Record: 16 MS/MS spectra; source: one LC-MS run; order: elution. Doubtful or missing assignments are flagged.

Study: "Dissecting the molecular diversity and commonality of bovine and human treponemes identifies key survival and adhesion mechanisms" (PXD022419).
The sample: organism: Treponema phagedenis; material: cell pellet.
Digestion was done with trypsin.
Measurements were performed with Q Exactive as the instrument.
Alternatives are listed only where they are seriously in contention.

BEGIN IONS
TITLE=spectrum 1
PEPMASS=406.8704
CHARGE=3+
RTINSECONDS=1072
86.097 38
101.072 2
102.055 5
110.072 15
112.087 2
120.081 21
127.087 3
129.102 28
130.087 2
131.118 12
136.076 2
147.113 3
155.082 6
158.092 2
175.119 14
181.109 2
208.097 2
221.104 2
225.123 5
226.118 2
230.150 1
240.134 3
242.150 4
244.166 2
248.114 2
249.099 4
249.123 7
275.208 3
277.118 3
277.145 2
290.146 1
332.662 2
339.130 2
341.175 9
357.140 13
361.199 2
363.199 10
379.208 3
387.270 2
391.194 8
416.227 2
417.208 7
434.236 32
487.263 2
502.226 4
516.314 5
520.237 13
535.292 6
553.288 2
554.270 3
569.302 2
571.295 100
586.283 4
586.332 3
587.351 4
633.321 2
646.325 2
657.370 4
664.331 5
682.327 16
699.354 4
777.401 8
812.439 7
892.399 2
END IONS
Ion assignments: {"175.119": "y1 +R", "290.146": "y2 +D", "391.194": "y3 +T", "520.237": "y4 +E", "633.321": "y5 +I", "892.399": "y8 +GSD", "230.150": "b2 +TK", "586.283": "b6", "158.092": "y1-NH3", "502.226": "y4-H2O", "357.140": "internal PGSD", "86.097": "imm(L/I)", "102.055": "imm(E)", "112.087": "imm(R-NH3)"}
Peptide: TKPGSDIETDR
Certainty: confident
Other contenders: -

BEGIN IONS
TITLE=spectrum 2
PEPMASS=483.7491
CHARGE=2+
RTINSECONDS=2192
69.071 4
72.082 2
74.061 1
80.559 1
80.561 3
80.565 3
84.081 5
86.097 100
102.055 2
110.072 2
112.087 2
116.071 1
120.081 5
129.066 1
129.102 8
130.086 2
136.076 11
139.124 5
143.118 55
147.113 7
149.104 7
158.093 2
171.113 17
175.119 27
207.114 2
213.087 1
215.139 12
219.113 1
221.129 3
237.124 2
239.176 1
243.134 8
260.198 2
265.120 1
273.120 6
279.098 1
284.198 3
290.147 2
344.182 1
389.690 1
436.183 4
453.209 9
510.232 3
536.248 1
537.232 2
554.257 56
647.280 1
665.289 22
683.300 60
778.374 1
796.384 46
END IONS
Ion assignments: {"175.119": "y1 +R", "290.147": "y2 +D", "453.209": "y3 +Y", "554.257": "y4 +T", "683.300": "y5 +E", "796.384": "y6 +I", "171.113": "b2 +GI", "284.198": "b3 +I", "158.093": "y1-NH3", "273.120": "y2-NH3", "436.183": "y3-NH3", "536.248": "y4-H2O", "537.232": "y4-NH3", "665.289": "y5-H2O", "778.374": "y6-H2O", "389.690": "y6-H2O(2+)", "143.118": "a2", "215.139": "internal IE-CO", "237.124": "internal TY-CO", "243.134": "internal IE", "265.120": "internal TY", "279.098": "internal YD", "344.182": "internal IET", "74.061": "imm(T)", "86.097": "imm(L/I)", "102.055": "imm(E)", "112.087": "imm(R-NH3)", "136.076": "imm(Y)"}
Peptide: GIIETYDR
Certainty: probable
Other contenders: -

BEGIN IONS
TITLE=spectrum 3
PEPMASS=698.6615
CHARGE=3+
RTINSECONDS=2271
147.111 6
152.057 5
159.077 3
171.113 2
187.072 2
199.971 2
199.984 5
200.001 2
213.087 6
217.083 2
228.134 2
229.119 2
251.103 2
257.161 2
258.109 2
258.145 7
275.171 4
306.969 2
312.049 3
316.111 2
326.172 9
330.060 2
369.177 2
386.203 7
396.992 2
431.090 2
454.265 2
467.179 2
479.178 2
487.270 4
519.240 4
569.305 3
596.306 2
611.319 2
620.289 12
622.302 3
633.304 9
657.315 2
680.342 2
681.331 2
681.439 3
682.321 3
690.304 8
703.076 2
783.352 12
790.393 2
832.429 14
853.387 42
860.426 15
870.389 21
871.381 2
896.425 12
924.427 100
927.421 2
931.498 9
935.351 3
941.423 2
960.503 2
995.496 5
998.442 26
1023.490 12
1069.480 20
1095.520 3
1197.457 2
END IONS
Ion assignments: {"147.111": "y1 +K", "275.171": "y2 +Q", "519.240": "y4 +DE", "620.289": "y5 +T", "783.352": "y6 +Y", "870.389": "y7 +S", "941.423": "y8 +A", "998.442": "y9 +G", "1069.480": "y10 +A", "633.304": "b5", "853.387": "b7 +YG", "924.427": "b8 +A", "1023.490": "b9 +V", "257.161": "y2-H2O", "258.145": "y2-NH3", "386.203": "y3-H2O", "569.305": "b5-CH4SO", "860.426": "b8-CH4SO", "896.425": "a8", "995.496": "a9", "159.077": "internal AS", "171.113": "internal AV", "217.083": "internal TD", "228.134": "internal GAV", "251.103": "internal SY", "258.109": "internal EQ", "467.179": "internal SYTD"}
Peptide: RTIM[+15.9949]DYGAVAGASYTDEQK picked at isotope +2
Certainty: confident
Other contenders: -

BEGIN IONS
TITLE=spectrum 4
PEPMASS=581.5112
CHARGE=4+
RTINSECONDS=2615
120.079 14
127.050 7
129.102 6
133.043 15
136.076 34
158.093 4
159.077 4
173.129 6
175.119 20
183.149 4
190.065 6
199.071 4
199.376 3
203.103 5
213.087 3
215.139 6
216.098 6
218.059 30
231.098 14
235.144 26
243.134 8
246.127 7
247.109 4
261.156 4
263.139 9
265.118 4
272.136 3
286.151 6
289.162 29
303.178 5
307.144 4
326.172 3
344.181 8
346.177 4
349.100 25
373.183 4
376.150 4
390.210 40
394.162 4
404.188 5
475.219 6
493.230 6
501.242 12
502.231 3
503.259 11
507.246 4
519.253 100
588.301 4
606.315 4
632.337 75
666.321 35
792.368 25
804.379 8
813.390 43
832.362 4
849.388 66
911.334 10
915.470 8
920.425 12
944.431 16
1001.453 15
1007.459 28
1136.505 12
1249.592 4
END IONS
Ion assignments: -
Peptide: not identified

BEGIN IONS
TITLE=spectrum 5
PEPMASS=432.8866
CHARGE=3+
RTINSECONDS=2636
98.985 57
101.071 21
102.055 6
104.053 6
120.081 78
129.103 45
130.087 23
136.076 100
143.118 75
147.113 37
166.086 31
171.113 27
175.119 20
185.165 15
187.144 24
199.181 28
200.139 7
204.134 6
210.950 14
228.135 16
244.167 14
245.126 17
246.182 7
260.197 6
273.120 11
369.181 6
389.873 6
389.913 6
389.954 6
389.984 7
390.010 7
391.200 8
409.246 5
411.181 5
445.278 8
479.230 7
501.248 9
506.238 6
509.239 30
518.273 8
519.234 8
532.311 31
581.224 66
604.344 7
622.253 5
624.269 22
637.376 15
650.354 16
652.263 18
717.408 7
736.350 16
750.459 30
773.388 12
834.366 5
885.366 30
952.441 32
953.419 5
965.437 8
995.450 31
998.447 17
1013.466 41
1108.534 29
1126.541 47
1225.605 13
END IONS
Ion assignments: {"147.113": "y1 +K", "260.197": "y2 +I", "445.278": "y4 +GQ", "532.311": "y5 +S", "1013.466": "y10", "1126.541": "y11 +I", "1225.605": "y12 +V", "171.113": "b2 +AV", "581.224": "b6", "652.263": "b7 +A", "129.103": "y1-H2O", "130.087": "y1-NH3", "995.450": "y10-H2O", "1108.534": "y11-H2O", "834.366": "b9-H2O", "143.118": "a2", "624.269": "a7", "273.120": "internal SGQ", "101.071": "imm(Q)"}
Peptide: AVIGSDALSGQIK with a calcium ion in place of two protons (+37.947 Da); the site is not settled
Certainty: probable
Other contenders: -

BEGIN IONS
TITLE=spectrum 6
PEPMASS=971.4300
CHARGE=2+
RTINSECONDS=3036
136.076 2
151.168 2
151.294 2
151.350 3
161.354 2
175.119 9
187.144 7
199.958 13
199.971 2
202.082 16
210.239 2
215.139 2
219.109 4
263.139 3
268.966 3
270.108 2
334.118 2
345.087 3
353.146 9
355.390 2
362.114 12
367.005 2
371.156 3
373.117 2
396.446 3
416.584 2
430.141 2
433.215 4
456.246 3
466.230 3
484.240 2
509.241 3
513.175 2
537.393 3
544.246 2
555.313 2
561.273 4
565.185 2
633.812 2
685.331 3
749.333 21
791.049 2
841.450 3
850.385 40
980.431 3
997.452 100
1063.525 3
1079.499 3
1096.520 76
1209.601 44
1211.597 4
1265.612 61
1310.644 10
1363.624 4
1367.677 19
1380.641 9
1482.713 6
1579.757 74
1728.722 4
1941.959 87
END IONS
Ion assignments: {"175.119": "y1 +R", "433.215": "y4 +NSG", "561.273": "y5 +Q", "1096.520": "y10", "1209.601": "y11 +L", "1310.644": "y12 +T", "1367.677": "y13 +G", "1482.713": "y14 +D", "1579.757": "y15 +P", "202.082": "b2 +SN", "362.114": "b3 +C[+57.0215]", "544.246": "y5-NH3", "1079.499": "y10-NH3", "345.087": "b3-NH3", "334.118": "a3", "270.108": "internal PDG", "371.156": "internal PDGT", "373.117": "internal C[+57.0215]PD", "430.141": "internal C[+57.0215]PDG", "484.240": "internal PDGTL"}
Peptide: SNC[+57.0215]PDGTLIFAGM[+15.9949]QNSGR picked at isotope +1
Certainty: confident
Other contenders: -

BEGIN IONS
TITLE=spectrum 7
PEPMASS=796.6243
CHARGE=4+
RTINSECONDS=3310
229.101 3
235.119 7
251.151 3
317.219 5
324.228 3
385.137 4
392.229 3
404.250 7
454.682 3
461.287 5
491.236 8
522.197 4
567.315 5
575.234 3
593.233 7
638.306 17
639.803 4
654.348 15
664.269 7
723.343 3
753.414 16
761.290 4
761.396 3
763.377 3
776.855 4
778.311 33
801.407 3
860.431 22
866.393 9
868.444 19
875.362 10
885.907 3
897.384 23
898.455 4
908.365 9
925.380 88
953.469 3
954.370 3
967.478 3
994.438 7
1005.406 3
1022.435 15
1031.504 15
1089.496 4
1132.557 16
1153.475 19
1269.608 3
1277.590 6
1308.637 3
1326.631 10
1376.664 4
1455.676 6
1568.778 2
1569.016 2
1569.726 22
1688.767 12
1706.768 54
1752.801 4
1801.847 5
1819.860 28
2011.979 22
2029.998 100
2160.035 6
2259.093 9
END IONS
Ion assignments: {"317.219": "y3 +GLK", "404.250": "y4 +S", "567.315": "y5 +Y", "654.348": "y6 +S", "753.414": "y7 +V", "868.444": "y8 +D", "1031.504": "y9 +Y", "1132.557": "y10 +T", "1269.608": "y11 +H", "1326.631": "y12 +G", "1455.676": "y13 +E", "1569.726": "y14 +N", "1706.768": "y15 +H", "1819.860": "y16 +I", "2029.998": "y18 +PI", "385.137": "b4", "522.197": "b5 +H", "593.233": "b6 +A", "664.269": "b7 +A", "778.311": "b8 +N", "925.380": "b9 +F", "1022.435": "b10 +P", "1153.475": "b11 +M", "776.855": "y14-NH3(2+)", "1688.767": "y15-H2O", "1801.847": "y16-H2O", "2011.979": "y18-H2O", "761.290": "b8-NH3", "454.682": "b9-NH3(2+)", "1005.406": "b10-NH3", "897.384": "a9", "994.438": "a10", "229.101": "internal PM", "235.119": "internal PH", "251.151": "internal IH", "324.228": "internal PII", "461.287": "internal PIIH", "491.236": "internal PHAAN", "638.306": "internal PHAANF"}
Peptide: N[+0.9840]GDPHAANFPMPIIHNEGHTYDVSYSGLK picked at isotope +1
Certainty: probable
Other contenders: -

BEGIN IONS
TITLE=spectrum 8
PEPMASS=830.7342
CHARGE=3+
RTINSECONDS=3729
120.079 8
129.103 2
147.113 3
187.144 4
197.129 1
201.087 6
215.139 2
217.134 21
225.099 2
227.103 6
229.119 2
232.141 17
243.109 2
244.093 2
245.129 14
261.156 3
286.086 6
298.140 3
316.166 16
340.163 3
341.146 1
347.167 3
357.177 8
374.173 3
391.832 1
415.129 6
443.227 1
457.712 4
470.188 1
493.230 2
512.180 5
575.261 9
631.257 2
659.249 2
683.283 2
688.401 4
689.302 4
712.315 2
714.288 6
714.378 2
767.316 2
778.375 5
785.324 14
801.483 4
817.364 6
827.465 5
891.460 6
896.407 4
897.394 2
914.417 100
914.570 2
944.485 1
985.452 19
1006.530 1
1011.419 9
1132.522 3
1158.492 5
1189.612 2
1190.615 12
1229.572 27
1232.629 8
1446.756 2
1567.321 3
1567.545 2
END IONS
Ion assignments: {"147.113": "y1 +K", "261.156": "y2 +N", "778.375": "y7", "891.460": "y8 +L", "1232.629": "y11 +QNV", "225.099": "b2 +HS", "714.288": "b7", "785.324": "b8 +A", "1011.419": "b10 +PE", "1158.492": "b11 +F", "129.103": "y1-H2O", "714.378": "y7-CH4SO", "827.465": "y8-CH4SO", "767.316": "b8-H2O", "120.079": "imm(F)"}
Peptide: HSAMTADAPEFVQNVLGEM[+15.9949]ALNK picked at isotope +1
Certainty: probable
Other contenders: -

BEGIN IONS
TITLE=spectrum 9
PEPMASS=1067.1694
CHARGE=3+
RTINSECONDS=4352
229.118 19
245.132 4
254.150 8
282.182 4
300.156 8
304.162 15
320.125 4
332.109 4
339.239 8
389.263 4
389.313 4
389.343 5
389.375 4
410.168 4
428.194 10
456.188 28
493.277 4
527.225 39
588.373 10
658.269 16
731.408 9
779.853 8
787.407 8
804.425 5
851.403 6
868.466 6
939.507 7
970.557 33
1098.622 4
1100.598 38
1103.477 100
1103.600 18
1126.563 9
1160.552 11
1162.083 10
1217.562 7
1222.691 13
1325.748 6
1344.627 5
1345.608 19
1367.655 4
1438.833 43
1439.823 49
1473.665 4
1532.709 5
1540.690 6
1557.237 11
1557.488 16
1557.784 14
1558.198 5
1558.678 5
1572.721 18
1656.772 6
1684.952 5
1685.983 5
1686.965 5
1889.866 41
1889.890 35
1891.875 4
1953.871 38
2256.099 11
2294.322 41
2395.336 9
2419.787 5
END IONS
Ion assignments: {"304.162": "y2 +ER", "1103.477": "y8", "1345.608": "y10 +EI", "1473.665": "y11 +Q", "1572.721": "y12 +V", "1953.871": "y15 +PHM[+15.9949]", "1160.552": "y19(2+)", "229.118": "b2 +DI", "300.156": "b3 +A", "1889.890": "y15-CH4SO", "2256.099": "y19-CH4SO", "254.150": "internal PVG", "332.109": "internal TDD"}
Peptide: DIATDDFTPVGIPHM[+15.9949]VQEIPYNYFDER picked at isotope +1
Certainty: probable
Other contenders: -

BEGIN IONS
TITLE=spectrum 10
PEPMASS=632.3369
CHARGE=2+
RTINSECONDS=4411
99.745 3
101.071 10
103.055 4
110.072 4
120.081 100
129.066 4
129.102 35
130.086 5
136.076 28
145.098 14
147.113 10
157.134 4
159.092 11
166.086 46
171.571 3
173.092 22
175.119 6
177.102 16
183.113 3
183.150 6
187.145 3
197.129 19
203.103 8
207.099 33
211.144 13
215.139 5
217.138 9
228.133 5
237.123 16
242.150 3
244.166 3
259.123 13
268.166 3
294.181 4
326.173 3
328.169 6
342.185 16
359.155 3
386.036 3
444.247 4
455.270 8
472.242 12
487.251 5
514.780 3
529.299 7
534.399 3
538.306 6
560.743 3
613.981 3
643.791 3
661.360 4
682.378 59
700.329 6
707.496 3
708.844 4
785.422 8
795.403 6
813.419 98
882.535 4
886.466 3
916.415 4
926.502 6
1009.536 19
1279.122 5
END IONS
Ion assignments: {"166.086": "y1 +F", "237.123": "y2 +A", "359.155": "b3 +KDD", "472.242": "b4 +L", "682.378": "b6 +PL", "813.419": "b7 +M", "926.502": "b8 +I", "795.403": "b7-H2O", "1009.536": "b9-H2O", "444.247": "a4", "785.422": "a7", "145.098": "internal TA-CO", "173.092": "internal TA", "183.150": "internal LP-CO", "187.145": "internal IT-CO", "197.129": "internal IT-H2O", "211.144": "internal LP", "215.139": "internal IT", "326.173": "internal DLP", "342.185": "internal PLM", "455.270": "internal LPLM", "120.081": "imm(F)"}
Peptide: KDDLPLMITAF
Certainty: confident
Other contenders: -

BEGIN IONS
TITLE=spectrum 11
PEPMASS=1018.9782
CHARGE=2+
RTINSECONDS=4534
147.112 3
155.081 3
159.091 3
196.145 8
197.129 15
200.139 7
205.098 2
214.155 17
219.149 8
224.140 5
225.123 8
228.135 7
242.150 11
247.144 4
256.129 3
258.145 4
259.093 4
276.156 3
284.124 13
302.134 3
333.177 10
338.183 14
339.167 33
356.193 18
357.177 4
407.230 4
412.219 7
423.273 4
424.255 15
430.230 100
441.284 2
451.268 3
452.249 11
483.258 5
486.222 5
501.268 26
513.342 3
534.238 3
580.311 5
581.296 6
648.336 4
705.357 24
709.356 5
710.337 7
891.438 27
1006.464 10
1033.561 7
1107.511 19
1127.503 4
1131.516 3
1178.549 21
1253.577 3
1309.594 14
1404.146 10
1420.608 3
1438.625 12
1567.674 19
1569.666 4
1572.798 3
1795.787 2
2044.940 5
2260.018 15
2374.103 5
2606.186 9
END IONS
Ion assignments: {"147.112": "y1 +K", "276.156": "y2 +E", "333.177": "y3 +G", "430.230": "y4 +P", "501.268": "y5 +A", "648.336": "y6 +F", "705.357": "y7 +G", "891.438": "y8 +W", "1006.464": "y9 +D", "1107.511": "y10 +T", "1178.549": "y11 +A", "1309.594": "y12 +M", "1438.625": "y13 +E", "1567.674": "y14 +E", "242.150": "b2 +QI", "356.193": "b3 +N", "258.145": "y2-H2O", "412.219": "y4-H2O", "483.258": "y5-H2O", "224.140": "b2-H2O", "225.123": "b2-NH3", "338.183": "b3-H2O", "339.167": "b3-NH3", "451.268": "b4-H2O", "452.249": "b4-NH3", "580.311": "b5-H2O", "581.296": "b5-NH3", "709.356": "b6-H2O", "710.337": "b6-NH3", "1127.503": "b10-H2O", "214.155": "a2", "155.081": "internal PG", "200.139": "internal IN-CO", "205.098": "internal GF", "228.135": "internal IN", "259.093": "internal EE", "284.124": "internal PGE", "357.177": "internal NIE", "486.222": "internal NIEE", "159.091": "imm(W)"}
Peptide: QINIEEMATDWGFAPGEK picked at isotope +1
Certainty: confident
Other contenders: -

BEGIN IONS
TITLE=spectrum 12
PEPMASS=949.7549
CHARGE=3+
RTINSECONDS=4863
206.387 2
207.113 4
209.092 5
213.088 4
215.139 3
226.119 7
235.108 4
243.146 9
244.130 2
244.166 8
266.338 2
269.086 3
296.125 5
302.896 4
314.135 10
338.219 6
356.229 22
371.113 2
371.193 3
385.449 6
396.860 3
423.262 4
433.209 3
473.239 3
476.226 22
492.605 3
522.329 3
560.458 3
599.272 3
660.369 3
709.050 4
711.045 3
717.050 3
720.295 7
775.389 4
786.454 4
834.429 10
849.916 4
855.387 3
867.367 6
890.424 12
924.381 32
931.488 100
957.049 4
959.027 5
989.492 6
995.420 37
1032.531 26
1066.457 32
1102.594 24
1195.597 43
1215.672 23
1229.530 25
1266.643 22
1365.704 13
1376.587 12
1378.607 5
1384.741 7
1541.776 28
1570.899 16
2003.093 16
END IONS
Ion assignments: {"476.226": "y3 +WDR", "296.125": "y4(2+) +D", "720.295": "y5 +E", "867.367": "y6 +F", "924.381": "y7 +G", "995.420": "y8 +A", "1066.457": "y9 +A", "1229.530": "y10 +Y", "1376.587": "y11 +F", "244.130": "b2 +DK", "890.424": "b8", "226.119": "b2-H2O", "314.135": "internal PDT"}
Peptide: DKYPDTGLDWNYFYAAGFEDWDR picked at isotope +3
Certainty: probable
Other contenders: -

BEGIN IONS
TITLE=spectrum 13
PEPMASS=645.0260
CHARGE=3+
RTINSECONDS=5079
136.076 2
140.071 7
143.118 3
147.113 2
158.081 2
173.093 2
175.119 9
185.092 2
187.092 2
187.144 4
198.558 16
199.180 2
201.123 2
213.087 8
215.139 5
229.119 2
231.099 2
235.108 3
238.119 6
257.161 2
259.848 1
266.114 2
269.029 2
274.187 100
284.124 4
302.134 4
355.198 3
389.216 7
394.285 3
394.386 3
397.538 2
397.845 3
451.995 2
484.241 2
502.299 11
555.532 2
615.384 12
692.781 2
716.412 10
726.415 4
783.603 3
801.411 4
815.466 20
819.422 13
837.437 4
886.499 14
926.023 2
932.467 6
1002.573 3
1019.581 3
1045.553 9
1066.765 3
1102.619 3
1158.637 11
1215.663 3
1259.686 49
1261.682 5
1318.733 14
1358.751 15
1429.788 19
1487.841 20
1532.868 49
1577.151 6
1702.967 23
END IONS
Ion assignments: -
Peptide: none found

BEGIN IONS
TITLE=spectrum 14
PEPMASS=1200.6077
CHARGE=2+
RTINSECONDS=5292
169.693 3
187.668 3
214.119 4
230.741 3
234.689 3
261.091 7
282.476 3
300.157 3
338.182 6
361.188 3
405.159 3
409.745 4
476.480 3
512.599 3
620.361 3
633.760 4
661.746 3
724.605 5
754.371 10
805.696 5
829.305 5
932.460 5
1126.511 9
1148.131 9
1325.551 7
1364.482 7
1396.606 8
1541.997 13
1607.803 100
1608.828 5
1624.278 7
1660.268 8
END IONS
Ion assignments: {"754.371": "y6", "1126.511": "y9 +GWE", "1607.803": "y14", "261.091": "b2 +ME", "300.157": "internal ELG"}
Peptide: MELGLFTPITGIGWESYLSER picked at isotope +1
Certainty: possible
Other contenders: -

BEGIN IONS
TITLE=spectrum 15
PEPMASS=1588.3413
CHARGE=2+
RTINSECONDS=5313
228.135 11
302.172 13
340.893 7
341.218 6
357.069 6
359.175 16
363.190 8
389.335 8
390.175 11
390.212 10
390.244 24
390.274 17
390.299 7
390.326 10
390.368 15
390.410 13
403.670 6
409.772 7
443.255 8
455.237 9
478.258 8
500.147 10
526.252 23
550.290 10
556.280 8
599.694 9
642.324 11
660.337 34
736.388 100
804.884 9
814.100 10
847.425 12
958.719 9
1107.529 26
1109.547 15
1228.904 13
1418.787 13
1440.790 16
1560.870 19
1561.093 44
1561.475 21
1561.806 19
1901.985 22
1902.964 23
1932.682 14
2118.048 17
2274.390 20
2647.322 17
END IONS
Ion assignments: {"363.190": "y3 +SEK", "526.252": "y4 +Y", "736.388": "y6 +PI", "1107.529": "y9 +NEQ", "1901.985": "y17", "2118.048": "y19 +DT", "302.172": "b3 +STI", "660.337": "b6 +LNM", "847.425": "y7-NH3", "642.324": "b6-H2O", "341.218": "internal ILN", "359.175": "internal LNM"}
Peptide: STILNMIGLIDTPTAGELIINEQPIYSEK picked at isotope +2
Certainty: probable
Other contenders: -

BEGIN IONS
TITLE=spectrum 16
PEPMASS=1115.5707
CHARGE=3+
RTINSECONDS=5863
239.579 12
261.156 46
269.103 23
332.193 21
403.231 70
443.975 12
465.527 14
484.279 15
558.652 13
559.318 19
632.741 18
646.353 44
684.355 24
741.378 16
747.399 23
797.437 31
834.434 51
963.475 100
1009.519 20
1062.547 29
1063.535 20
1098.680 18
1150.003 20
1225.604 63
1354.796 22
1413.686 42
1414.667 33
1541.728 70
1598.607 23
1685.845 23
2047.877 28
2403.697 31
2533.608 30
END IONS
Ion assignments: {"261.156": "y3 +GGK", "332.193": "y4 +A", "403.231": "y5 +A", "559.318": "y7 +GV", "646.353": "y8 +S", "747.399": "y9 +T", "834.434": "y10 +S", "963.475": "y11 +E", "1062.547": "y12 +V", "1225.604": "y13 +Y", "1413.686": "y15 +TS", "684.355": "b7", "797.437": "b8 +I"}
Peptide: EALLADAIGTAIGAAM[+15.9949]GTSTVTSYVESTSGVAAGGK picked at isotope +1
Certainty: probable
Other contenders: -